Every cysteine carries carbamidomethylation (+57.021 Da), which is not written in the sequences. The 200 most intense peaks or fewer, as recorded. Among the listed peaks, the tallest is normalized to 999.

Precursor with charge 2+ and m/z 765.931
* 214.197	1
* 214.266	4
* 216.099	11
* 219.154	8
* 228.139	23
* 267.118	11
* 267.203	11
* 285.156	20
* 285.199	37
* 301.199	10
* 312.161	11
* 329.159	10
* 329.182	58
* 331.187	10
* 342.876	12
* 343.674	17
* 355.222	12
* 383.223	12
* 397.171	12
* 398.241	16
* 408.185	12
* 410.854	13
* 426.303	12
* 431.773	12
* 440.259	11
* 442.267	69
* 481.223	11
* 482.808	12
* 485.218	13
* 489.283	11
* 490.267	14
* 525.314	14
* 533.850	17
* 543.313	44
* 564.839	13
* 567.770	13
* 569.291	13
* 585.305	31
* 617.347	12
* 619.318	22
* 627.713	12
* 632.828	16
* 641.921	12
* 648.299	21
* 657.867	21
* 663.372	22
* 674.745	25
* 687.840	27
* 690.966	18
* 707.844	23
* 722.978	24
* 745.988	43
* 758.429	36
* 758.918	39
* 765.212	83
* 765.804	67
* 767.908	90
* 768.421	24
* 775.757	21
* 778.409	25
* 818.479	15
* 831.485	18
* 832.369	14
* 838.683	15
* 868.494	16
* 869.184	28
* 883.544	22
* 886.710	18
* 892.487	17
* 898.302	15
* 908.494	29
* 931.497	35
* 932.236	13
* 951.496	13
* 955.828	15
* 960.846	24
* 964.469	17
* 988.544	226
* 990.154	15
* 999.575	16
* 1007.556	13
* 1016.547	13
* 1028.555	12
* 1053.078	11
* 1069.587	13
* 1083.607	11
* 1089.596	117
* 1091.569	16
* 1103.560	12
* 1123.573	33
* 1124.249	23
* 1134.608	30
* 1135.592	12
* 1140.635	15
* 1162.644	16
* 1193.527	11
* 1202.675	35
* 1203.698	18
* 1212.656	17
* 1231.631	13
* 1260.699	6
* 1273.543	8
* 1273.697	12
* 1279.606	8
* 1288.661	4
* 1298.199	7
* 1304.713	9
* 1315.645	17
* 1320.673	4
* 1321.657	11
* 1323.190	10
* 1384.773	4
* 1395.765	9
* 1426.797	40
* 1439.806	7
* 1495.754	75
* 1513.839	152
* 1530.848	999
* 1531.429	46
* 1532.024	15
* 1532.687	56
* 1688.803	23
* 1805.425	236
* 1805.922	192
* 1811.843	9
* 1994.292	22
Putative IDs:
  NK[hydroxyisobutyryl]LTPLDQQLFK - 40%
Precursor neutral mass: 1529.847 Da
Peak assignments: 1530.85 p, 988.54 y8, 1089.60 y9, 442.27 b3, 329.18 b2, 543.31 b4, 1202.68 y10, 778.41 y6

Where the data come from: Taxon: Mus musculus. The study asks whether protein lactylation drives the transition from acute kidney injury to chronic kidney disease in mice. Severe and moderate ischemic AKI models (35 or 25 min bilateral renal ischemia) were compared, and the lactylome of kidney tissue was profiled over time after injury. Experimental condition: material: kidney. The protein sample was treated with trypsin for digestion. MS used: timsTOF Pro. These are deconvoluted peaks, so an ion of higher charge, the precursor included, can appear at its 1+ m/z.